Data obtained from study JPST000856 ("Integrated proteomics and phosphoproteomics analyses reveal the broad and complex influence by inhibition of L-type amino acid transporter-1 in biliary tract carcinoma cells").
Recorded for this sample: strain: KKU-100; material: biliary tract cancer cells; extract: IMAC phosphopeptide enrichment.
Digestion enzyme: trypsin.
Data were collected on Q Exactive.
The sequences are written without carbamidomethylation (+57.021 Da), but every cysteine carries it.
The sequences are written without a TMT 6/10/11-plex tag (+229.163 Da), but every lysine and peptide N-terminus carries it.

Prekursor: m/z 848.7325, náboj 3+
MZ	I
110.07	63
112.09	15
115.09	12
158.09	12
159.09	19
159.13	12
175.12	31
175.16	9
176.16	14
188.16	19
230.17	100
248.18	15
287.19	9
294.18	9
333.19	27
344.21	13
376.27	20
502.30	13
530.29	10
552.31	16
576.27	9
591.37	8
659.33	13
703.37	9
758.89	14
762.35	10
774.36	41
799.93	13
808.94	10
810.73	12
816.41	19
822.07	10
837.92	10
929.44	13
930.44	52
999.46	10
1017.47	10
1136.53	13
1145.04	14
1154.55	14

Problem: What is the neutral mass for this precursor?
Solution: 2543.176 Da. Working: subtract the proton mass 1.00728 from the m/z, then multiply by 3.

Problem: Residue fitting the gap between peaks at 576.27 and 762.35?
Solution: Observed difference: 186.08. Matching residue: tryptophan (W). Residue mass: 186.08.

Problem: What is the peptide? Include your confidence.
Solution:
#1 GGWEDCKRS[Phospho]PAWNETGR, 99%

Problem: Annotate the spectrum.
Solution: 230.17 cleaved tag, 930.44 y8, 774.36 b5, 175.12 y1, 333.19 y3, 159.09 immonium W, 112.09 immonium R-NH3, 758.89 b9-H3PO4^2, 502.30 a3, 344.21 b2, 659.33 b4, 158.09 y1-NH3, 999.46 y9-H3PO4, 530.29 b3, 762.35 y6, 287.19 b1, 576.27 y5

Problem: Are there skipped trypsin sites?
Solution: The count is 2, after K7 and R8.

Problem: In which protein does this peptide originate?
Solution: Trinucleotide repeat-containing gene 6B protein (TNRC6B, Q9UPQ9), residues 795 to 811.

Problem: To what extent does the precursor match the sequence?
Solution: The expected m/z is 848.7334, making the error -1.0 ppm.

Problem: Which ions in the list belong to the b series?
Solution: b1, b2, b3, b4 and b5.